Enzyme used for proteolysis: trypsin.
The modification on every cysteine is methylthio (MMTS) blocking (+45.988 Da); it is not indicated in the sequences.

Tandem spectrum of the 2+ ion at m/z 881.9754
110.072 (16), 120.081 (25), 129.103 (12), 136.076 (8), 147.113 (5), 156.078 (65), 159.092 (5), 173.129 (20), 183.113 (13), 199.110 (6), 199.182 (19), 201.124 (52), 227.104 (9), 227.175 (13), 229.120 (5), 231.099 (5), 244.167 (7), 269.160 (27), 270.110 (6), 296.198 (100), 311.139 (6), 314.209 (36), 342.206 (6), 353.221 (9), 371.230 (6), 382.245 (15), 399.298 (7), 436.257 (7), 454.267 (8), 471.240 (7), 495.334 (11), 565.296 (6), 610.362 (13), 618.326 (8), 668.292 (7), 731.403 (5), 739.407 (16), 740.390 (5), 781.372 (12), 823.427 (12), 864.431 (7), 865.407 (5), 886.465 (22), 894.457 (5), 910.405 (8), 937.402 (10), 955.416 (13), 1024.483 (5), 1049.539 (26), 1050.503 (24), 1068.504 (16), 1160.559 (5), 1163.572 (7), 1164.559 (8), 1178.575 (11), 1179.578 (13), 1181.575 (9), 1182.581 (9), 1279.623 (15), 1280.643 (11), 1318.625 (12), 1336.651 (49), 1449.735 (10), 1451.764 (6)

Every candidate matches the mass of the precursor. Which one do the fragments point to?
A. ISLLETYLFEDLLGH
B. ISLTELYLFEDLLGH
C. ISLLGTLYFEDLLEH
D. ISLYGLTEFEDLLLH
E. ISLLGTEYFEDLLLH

The answer is E, ISLLGTEYFEDLLLH.

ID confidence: probable
Peak assignments: 110.072 H immonium, 120.081 F immonium, 136.076 Y immonium, 156.078 y1, 173.129 a2, 183.113 b2-H2O, 199.182 internal-LL-CO, 201.124 b2, 227.175 internal-LL, 229.120 internal-DL, 231.099 internal-TE, 269.160 y2, 296.198 b3-H2O, 311.139 internal-YF, 314.209 b3, 342.206 internal-DLL, 371.230 internal-SLLG, 382.245 y3, 495.334 y4, 610.362 y5, 739.407 y6, 886.465 y7, 1049.539 y8, 1160.559 y9-H2O, 1178.575 y9, 1179.578 y9 isotope, 1279.623 y10, 1318.625 y11-H2O, 1336.651 y11, 1449.735 y12